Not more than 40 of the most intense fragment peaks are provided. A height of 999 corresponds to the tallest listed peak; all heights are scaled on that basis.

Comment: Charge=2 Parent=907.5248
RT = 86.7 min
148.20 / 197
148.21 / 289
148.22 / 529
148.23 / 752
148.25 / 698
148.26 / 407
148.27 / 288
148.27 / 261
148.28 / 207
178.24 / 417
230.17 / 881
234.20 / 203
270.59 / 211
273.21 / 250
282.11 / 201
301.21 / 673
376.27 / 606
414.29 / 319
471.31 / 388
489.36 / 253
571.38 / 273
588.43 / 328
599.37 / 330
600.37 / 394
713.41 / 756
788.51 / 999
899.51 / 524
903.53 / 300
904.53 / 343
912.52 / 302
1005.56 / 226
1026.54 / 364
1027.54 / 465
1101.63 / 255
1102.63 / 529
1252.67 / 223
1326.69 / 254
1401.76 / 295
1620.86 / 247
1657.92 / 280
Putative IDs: {"[+229.1629]-ALGQNK[+229.1629]SHTPFR": "90%"}
Modifications: a TMT 6/10/11-plex tag on the N-terminus and a TMT 6/10/11-plex tag on K6
Chemical formula: C75[13C]8H134N22[15N]2O21
Precursor error: -0.8 ppm
Matched intensity: 26%
Bonds covered: 5 of 11
Source protein: Kinesin-like protein (KIF2B, A0ABI7ZVY8)
Matched peaks:
ion	m/z
tag ion	230.17
a1	273.21
b1	301.21
b2	414.29
b3	471.31
a4	571.38
b4	599.37
b5	713.41
y7	1101.63

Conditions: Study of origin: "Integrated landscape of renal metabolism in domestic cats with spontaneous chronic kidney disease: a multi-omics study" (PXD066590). This sample is of Felis catus origin. Recorded for this sample: material: kidney cortex. The digestion used trypsin. The measurements were made on Orbitrap Fusion Lumos.